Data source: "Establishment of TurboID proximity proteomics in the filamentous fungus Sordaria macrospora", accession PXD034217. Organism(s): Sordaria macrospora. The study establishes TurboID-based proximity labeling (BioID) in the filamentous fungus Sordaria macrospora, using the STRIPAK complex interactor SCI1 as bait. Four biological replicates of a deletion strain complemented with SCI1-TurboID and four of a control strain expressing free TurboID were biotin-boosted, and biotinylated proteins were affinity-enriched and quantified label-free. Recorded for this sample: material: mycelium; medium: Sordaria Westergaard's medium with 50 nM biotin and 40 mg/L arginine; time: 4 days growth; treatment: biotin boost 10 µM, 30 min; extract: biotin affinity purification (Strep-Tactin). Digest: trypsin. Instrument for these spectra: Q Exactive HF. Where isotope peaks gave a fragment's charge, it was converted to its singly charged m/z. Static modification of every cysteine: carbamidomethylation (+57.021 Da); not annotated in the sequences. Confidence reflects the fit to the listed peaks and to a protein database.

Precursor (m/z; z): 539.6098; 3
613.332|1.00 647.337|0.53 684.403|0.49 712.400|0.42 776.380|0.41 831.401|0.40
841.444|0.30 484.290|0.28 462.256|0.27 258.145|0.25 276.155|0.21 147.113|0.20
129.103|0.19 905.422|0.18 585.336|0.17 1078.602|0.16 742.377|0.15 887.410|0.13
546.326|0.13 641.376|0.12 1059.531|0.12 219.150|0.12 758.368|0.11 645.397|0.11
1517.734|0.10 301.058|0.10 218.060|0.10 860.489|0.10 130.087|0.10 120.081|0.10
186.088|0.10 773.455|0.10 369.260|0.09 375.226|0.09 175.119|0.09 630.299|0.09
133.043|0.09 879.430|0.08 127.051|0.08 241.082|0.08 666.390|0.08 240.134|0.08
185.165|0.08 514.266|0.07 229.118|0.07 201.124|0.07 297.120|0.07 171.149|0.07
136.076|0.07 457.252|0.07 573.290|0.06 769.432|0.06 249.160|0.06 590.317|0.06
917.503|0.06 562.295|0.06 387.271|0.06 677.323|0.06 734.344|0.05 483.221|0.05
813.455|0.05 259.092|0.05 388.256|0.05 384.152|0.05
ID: VLRN[+0.9840]EVEEGQSVEK (almost certain)
Molecular formula: C67H113N19O27
Explained intensity: 65%
Bond coverage: 12 of 13
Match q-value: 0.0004
Protein's organism: Sordaria macrospora
Neutral mass: 1615.808 Da
Order not shown by the fragments: L2-R3
Interpreted peaks:
m/z 147.113: y1
m/z 276.155: y2
m/z 375.226: y3
m/z 462.256: y4
m/z 590.317: y5
m/z 647.337: y6
m/z 776.380: y7
m/z 905.422: y8
m/z 1517.734: y13
m/z 369.260: b3
m/z 484.290: b4
m/z 613.332: b5
m/z 712.400: b6
m/z 841.444: b7
m/z 129.103: y1-H2O
m/z 130.087: y1-NH3
m/z 258.145: y2-H2O
m/z 573.290: y5-NH3
m/z 758.368: y7-H2O
m/z 887.410: y8-H2O
m/z 185.165: a2
m/z 585.336: a5
m/z 684.403: a6
m/z 186.088: internal GQ
m/z 201.124: internal EV-CO
m/z 229.118: internal EV
m/z 241.082: internal EE-H2O
m/z 259.092: internal EE
m/z 514.266: internal LRN[+0.9840]E